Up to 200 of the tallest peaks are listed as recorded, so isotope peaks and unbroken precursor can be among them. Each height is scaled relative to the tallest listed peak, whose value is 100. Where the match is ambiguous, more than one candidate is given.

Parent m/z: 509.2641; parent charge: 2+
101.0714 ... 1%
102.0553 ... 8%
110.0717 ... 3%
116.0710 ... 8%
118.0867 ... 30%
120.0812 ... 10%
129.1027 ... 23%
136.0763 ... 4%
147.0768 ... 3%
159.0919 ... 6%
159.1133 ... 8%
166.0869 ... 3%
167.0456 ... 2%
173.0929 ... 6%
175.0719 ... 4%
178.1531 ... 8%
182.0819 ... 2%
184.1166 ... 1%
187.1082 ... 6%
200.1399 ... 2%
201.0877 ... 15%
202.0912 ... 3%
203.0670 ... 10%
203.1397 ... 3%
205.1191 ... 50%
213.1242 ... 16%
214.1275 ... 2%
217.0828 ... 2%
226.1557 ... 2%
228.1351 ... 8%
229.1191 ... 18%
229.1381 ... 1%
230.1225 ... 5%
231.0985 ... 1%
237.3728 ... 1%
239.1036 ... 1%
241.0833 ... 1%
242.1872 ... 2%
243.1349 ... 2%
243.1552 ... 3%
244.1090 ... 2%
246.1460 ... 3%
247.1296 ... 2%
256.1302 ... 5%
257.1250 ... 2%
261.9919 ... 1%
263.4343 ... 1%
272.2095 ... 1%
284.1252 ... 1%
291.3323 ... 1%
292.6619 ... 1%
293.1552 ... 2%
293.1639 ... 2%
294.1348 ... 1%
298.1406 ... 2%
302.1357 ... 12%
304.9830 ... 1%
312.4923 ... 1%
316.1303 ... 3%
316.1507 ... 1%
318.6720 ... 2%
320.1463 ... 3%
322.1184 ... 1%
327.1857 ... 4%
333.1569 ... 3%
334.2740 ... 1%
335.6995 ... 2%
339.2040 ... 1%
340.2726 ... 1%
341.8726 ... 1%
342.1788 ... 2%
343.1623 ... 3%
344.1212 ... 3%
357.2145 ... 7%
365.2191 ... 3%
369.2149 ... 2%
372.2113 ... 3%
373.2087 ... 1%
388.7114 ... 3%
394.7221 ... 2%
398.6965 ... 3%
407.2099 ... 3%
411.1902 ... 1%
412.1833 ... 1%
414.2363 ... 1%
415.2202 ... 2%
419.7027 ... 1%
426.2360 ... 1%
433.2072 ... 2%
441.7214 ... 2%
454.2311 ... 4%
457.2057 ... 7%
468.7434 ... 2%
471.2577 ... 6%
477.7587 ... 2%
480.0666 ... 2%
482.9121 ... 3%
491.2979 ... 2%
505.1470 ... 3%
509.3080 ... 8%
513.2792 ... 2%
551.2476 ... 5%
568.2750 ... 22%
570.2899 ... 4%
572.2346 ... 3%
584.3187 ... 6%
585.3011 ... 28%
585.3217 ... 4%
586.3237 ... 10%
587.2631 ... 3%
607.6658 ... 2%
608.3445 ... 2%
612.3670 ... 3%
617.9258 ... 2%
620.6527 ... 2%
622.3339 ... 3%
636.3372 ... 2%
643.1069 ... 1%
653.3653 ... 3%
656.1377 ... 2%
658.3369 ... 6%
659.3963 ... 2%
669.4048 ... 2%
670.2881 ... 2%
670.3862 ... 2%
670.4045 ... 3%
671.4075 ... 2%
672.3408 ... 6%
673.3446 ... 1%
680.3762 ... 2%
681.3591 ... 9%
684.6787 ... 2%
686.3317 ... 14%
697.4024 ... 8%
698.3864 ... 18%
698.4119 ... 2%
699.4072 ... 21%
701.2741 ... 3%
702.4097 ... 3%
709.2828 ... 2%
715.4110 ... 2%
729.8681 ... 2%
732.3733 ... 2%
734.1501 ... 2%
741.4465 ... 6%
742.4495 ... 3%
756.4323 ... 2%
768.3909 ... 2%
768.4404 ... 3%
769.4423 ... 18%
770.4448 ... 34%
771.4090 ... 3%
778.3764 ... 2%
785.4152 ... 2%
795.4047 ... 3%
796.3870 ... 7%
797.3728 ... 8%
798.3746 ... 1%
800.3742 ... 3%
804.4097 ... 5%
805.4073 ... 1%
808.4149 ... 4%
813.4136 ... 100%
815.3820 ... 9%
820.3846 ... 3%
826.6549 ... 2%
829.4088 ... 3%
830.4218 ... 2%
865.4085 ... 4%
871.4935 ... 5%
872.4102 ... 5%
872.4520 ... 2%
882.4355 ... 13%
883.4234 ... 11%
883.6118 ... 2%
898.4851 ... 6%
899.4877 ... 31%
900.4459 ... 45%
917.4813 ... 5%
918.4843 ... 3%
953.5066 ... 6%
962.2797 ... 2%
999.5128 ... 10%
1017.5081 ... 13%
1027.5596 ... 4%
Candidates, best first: {"KLDNNLDSV": "99%"}
Mods: none
Monoisotopic mass: 1016.5138 Da
Precursor mass error: -0.2 ppm
Explained intensity: 45%
Bonds covered: 7 of 8
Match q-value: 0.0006
Protein: WD repeat-containing protein 26 (WDR26, Q9H7D7)
Protein positions: 322-330
Taxon: Homo sapiens
Precursor neutral mass: 1016.514 Da
Order not fixed by the main ion series: K1-L2
Explained peaks: 118.0867 (y1), 175.0719 (internal DS-CO), 187.1082 (y2-H2O), 200.1399 (internal NL-CO), 203.0670 (internal DS), 205.1191 (y2), 228.1351 (internal NL), 229.1191 (internal LD), 229.1381 (internal NL isotope), 230.1225 (internal LD isotope), 242.1872 (b2), 293.1552 (b5^2), 298.1406 (internal LDS-H2O), 302.1357 (y3-H2O), 316.1507 (internal LDS), 320.1463 (y3), 339.2040 (b3-H2O), 342.1788 (internal NNL), 343.1623 (internal LDN), 344.1212 (internal DNN), 357.2145 (b3), 398.6965 (b7-NH3^2), 407.2099 (b7^2), 415.2202 (y4-H2O), 441.7214 (b8-H2O^2), 454.2311 (b4-NH3), 457.2057 (internal LDNN), 471.2577 (b4), 568.2750 (b5-NH3), 585.3011 (b5), 670.3862 (a6), 680.3762 (b6-H2O), 681.3591 (b6-NH3), 698.3864 (b6), 785.4152 (a7), 795.4047 (b7-H2O), 796.3870 (b7-NH3), 813.4136 (b7), 872.4102 (y8-NH3), 872.4520 (a8), 882.4355 (b8-H2O), 883.4234 (b8-NH3), 900.4459 (b8)

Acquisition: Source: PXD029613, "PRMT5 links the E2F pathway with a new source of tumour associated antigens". The origin of the sample is Homo sapiens. HLA class I complexes immunoprecipitated with W6/32 antibody, eluted with acetic acid, peptides separated on ProSwift RP-1S into two pooled fractions (even/odd), label-free, Orbitrap Fusion Lumos. Experimental condition: strain: HCT116; material: colon cancer cells. Data were acquired on peptides that had not been treated with a protease. Spectra were acquired on Orbitrap Fusion Lumos.